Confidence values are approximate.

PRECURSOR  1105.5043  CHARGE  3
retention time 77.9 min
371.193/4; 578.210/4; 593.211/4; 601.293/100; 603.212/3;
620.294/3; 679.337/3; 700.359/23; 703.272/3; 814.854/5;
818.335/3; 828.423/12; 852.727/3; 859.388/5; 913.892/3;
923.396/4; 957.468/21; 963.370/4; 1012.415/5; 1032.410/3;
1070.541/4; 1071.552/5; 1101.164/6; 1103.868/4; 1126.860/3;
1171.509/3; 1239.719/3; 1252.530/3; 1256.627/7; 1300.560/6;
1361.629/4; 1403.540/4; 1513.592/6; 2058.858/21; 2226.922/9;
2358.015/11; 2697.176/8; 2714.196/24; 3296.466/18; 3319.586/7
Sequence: DGSTTDSNGQM[+15.9949]QYLLESNTWIEQVPNENK (probable, 90%)
Molecular formula: C138H212N38O55S | Calculated mass: 3313.4681 Da | Intensity explained: 70% | Bond coverage: 8 of 28 | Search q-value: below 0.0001
Labelled peaks:
  601.293 y5
  700.359 y6
  828.423 y7
  957.468 y8
  1070.541 y9
  1256.627 y10
  679.337 y11++
  963.370 b10
  2058.858 b19
  2358.015 b21
  2714.196 b24
  620.294 y10-NH3++
  2226.922 b20-H2O
  2697.176 b24-NH3
  371.193 int. IEQ
  1071.552 y9 isotope

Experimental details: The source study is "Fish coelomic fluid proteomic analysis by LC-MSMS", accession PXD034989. The peptides result from digestion with trypsin. Instrument = timsTOF Pro.